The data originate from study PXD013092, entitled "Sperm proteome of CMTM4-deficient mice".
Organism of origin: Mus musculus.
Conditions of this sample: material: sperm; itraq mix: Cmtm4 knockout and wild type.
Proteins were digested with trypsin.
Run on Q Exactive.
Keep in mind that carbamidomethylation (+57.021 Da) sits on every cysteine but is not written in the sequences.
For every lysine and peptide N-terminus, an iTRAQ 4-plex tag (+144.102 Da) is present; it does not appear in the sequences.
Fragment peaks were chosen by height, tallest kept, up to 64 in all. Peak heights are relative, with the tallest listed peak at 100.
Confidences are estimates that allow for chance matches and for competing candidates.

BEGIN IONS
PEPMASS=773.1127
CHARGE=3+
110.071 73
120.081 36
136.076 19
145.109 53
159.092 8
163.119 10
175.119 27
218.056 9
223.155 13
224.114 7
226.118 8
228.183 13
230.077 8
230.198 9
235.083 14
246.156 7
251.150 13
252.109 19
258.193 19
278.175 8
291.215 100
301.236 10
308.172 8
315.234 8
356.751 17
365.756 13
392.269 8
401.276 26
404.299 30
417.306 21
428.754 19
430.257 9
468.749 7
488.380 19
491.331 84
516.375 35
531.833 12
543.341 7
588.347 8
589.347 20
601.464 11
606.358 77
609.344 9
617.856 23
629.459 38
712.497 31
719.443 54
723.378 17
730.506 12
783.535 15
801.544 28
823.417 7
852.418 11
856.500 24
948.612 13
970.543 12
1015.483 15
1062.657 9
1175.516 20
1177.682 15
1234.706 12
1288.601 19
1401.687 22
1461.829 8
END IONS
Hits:
1. KVITAFNDGLNHLDSLK (99%)
PTMs: only the fixed ones
Chemical formula: C96[13C]9H173N26[15N]3O29
Calculated mass: 2316.3167 Da
Mass error: -0.2 ppm
Share of listed intensity explained: 77%
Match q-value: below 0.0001
Precursor neutral mass: 2316.316 Da
Identified fragments:
mz,ion
291.22,y1+
404.30,y2+
491.33,y3+
606.36,y4+
719.44,y5+
856.50,y6+
428.75,y6++
970.54,y7+
417.31,b1+
516.38,b2+
629.46,b3+
315.23,b3++
730.51,b4+
365.76,b4++
801.54,b5+
401.28,b5++
948.61,b6+
1062.66,b7+
531.83,b7++
1177.68,b8+
589.35,b8++
1234.71,b9+
617.86,b9++
1461.83,b11+
588.35,y4-H2O+
712.50,b4-H2O+
356.75,b4-H2O++
783.54,b5-H2O+
392.27,b5-H2O++
609.34,b9-NH3++
488.38,a2+
601.46,a3+
223.16,int HL-CO
224.11,int NH-CO
230.08,int ND
251.15,int HL
252.11,int NH
110.07,imm(H)
120.08,imm(F)
145.11,cleaved tag